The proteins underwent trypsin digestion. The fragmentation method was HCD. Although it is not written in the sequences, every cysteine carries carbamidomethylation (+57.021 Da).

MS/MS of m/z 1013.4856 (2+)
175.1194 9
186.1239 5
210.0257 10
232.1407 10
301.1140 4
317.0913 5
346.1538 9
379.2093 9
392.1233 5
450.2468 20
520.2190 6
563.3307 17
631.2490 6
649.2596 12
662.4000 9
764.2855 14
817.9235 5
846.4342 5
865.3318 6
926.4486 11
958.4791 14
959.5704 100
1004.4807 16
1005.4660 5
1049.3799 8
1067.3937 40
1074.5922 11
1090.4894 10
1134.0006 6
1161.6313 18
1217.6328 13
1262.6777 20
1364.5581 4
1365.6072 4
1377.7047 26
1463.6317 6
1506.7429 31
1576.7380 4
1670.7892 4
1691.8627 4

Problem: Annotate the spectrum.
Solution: 175.1194 [y(1)]; 186.1239 [GK internal]; 232.1407 [y(2)]; 317.0913 [b(3)-H2O]; 346.1538 [CGK internal]; 379.2093 [y(3)]; 392.1233 [b(4)]; 450.2468 [y(4)]; 520.2190 [b(5)]; 563.3307 [y(5)]; 631.2490 [b(6)-H2O]; 649.2596 [b(6)]; 662.4000 [y(6)]; 764.2855 [b(7)]; 817.9235 [y(15)^2]; 846.4342 [y(16)^2]; 865.3318 [b(8)]; 926.4486 [y(17)^2]; 959.5704 [y(9)]; 1004.4807 [precursor-H2O^2]; 1049.3799 [b(10)-H2O]; 1067.3937 [b(10)]; 1074.5922 [y(10)]; 1161.6313 [y(11)]; 1262.6777 [y(12)]; 1364.5581 [b(13)]; 1377.7047 [y(13)]; 1463.6317 [b(14)]; 1506.7429 [y(14)]; 1691.8627 [y(16)]

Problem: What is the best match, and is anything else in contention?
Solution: SSCGKEN[+0.9840]TSDPSLVIAFGR (confident)

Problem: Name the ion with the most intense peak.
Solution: mz=959.5704; ion=y(9); description=the last 9 residues (PSLVIAFGR), charge 1+